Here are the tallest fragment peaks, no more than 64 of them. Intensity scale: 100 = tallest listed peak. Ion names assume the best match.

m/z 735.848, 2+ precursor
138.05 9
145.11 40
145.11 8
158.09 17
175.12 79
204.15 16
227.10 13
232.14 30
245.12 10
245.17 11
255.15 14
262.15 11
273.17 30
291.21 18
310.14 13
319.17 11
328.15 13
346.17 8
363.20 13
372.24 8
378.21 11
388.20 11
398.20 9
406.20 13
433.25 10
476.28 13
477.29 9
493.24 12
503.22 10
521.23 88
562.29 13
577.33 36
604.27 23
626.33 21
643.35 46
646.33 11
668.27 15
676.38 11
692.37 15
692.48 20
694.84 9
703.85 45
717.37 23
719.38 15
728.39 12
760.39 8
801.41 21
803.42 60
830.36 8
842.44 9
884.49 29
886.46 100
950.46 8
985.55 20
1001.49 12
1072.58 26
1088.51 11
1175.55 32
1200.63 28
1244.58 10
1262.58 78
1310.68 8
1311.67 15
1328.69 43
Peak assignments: 175.12: y1 +R, 262.15: y2 +S, 363.20: y3 +T, 476.28: y4 +I, 577.33: y5 +T, 803.42: y7 +PE, 950.46: y8 +M[+15.9949], 232.14: b1 +[+144.1021]-S, 319.17: b2 +S, 406.20: b3 +S, 521.23: b4 +D, 668.27: b5 +M[+15.9949], 158.09: y1-NH3, 245.12: y2-NH3, 346.17: y3-NH3, 886.46: y8-CH4SO, 1001.49: y9-CH4SO, 1175.55: y11-CH4SO, 388.20: b3-H2O, 503.22: b4-H2O, 604.27: b5-CH4SO, 830.36: b7-CH4SO, 204.15: a1, 378.21: a3, 493.24: a4, 703.85: parent-CH4SO++, 310.14: int(PET-H2O), 328.15: int(PET), 145.11: intact tag
Peptide call: [+144.1021]-SSSDM[+15.9949]PETITSR [near certain, 99%]
Modifications: an iTRAQ 4-plex tag on the N-terminus and oxidation on M5
Theoretical neutral mass: 1469.6790 Da
Explained intensity: 54%
Backbone bonds with an ion: 10 of 11
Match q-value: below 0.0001
Observed mass: 1469.681 Da

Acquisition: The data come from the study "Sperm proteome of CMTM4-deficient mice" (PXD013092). The sample was obtained from Mus musculus. Conditions of this sample: material: sperm; itraq mix: Cmtm4 knockout and wild type. Protein digestion was performed with trypsin. The experiment used Q Exactive as its mass spectrometer.